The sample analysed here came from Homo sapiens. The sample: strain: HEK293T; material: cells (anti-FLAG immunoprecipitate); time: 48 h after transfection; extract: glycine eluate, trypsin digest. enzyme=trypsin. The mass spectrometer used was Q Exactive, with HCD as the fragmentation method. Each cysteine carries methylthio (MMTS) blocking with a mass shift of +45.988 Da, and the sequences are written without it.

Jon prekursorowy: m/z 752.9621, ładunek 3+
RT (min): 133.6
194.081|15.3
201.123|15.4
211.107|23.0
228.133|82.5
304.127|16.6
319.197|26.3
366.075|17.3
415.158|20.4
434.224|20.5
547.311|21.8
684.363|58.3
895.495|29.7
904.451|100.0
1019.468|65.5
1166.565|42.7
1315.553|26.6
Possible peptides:
#1 VQEGYTCDCFDGYHLDTAK: 0.99
Theoretical neutral mass: 2255.8632 Da
Precursor error: +0.6 ppm
Explained intensity: 86%
Cleavages seen: 9 of 18
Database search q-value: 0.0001
Taxon: Homo sapiens
Stretches of unproven order: V1-Q2, E3-D8, G12-Y13, T17-K19
Peak annotations: y2-NH3 at 201.123; b2-NH3 at 211.107; b2 at 228.133; y3 at 319.197; TCD internal at 366.075; y4 at 434.224; y5 at 547.311; y6 at 684.363; y8 at 904.451; y9 at 1019.468; y10 at 1166.565; y11 at 1315.553